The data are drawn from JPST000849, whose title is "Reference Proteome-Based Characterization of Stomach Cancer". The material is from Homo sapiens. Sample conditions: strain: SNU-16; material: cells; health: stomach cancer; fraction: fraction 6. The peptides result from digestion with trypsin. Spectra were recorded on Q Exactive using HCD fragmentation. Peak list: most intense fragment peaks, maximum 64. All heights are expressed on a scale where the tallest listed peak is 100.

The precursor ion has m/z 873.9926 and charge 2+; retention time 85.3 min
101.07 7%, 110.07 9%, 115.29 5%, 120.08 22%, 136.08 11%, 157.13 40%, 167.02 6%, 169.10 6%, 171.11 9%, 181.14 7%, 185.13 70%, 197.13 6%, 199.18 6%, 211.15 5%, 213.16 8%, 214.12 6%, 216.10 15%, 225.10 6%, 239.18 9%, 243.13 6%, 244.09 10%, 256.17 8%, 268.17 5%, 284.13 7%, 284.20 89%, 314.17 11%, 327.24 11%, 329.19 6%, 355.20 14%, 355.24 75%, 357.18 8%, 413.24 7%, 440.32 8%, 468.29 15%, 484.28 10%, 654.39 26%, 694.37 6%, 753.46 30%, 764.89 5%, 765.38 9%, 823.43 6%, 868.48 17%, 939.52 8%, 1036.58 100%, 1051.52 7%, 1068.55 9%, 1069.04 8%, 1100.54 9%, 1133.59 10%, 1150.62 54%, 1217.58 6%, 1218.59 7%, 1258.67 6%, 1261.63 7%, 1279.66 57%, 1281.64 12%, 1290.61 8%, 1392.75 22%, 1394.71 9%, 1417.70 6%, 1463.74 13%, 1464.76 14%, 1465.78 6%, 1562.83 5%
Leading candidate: AIVAIENPADVSVISSR[Label:13C(6)] (99%)
Mass error: +5.0 ppm | Bond coverage: 13 of 16 | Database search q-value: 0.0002 | Observed mass: 1745.971 Da | Order not fixed by the main ion series: A1-I2, I5-E6, S12-V13
Ions assigned: y10 at 1036.58 | b3 at 284.20 | b4 at 355.24 | b2 at 185.13 | b13 at 1279.66 | y11 at 1150.62 | a2 at 157.13 | y7 at 753.46 | y6 at 654.39 | b14 at 1392.75 | y8 at 868.48 | internal EN-CO at 216.10 | y4 at 468.29 | y3 at 355.20 | a4 at 327.24 | internal AIE at 314.17 | internal EN at 244.09 | y11-NH3 at 1133.59 | internal VA at 171.11 | internal IV at 213.16 | y9 at 939.52 | internal IEN at 357.18 | internal VAIE at 413.24 | y1 at 181.14 | internal PAD at 284.13 | y12-H2O at 1261.63 | internal IE at 243.13 | internal PA at 169.10 | b7-NH3 at 694.37 | y2 at 268.17 | y15 at 1562.83